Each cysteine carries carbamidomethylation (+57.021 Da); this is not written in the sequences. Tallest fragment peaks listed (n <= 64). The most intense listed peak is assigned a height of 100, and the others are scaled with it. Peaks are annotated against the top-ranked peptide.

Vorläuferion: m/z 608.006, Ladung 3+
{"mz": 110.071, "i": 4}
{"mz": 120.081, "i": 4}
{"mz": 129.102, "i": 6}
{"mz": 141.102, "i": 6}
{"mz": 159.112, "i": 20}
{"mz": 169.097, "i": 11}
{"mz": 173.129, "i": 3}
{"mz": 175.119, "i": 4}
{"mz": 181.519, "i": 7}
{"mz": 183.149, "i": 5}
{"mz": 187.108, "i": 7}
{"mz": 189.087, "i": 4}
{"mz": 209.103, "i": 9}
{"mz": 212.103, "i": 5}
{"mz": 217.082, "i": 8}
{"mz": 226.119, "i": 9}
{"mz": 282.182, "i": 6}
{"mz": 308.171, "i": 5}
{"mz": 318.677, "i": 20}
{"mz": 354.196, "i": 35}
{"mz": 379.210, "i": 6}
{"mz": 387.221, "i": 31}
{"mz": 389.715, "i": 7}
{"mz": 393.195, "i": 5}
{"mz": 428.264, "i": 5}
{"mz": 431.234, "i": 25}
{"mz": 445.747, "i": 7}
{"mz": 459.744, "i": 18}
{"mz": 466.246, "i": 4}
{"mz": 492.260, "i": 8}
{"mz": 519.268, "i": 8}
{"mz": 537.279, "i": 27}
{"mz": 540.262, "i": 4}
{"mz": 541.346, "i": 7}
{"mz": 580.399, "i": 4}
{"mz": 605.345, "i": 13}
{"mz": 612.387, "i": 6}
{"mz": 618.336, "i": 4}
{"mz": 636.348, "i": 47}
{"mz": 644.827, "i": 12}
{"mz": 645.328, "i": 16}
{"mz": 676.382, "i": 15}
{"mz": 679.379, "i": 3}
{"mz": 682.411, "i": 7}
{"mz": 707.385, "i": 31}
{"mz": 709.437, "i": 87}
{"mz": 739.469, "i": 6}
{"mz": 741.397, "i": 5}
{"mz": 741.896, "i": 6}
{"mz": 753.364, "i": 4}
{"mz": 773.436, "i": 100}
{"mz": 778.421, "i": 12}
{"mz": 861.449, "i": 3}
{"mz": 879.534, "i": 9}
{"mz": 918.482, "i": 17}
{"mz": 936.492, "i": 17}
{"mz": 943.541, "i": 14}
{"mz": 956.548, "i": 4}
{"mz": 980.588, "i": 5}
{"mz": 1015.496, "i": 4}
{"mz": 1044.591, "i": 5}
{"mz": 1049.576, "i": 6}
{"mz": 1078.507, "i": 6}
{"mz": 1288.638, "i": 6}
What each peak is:
mz,ion
773.436,y7
709.437,y7-CH4SO
636.348,b7
354.196,b8^2
387.221,y7^2
707.385,b8
537.279,b6
431.234,b10-H2O^2
318.677,b7^2
459.744,b11-H2O^2
936.492,b11
918.482,b11-H2O
676.382,y6
943.541,y9
605.345,y5
778.421,b9
169.097,int PA
209.103,b2
492.260,y4
519.268,b6-H2O
541.346,y5-CH4SO
389.715,b9^2
141.102,int PA-CO
282.182,int LPA
612.387,y6-CH4SO
1049.576,b12
379.210,b4
428.264,y4-CH4SO
980.588,y10-CH4SO
393.195,y3
308.171,b3
1044.591,y10
110.071,immonium H
175.119,y1
618.336,b7-H2O
466.246,b5
Best match: HAVASAVAATGLPALVM[+15.9949]AR (prob. 99%)
Chemical formula: C79H136N24O23S
Taxon: Toxoplasma gondii

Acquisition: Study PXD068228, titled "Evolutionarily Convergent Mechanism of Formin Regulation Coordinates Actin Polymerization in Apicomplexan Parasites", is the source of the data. Species of origin: Toxoplasma gondii ME49. Bead-bound proteins boiled in reducing buffer, partly separated on 12% Bis-Tris gel, Coomassie-stained, excised, reduced, alkylated, trypsin-digested in gel; 2 h C18 nanoLC on Orbitrap Eclipse, data-dependent HCD MS2. Enzyme: trypsin. Measured on Orbitrap Eclipse.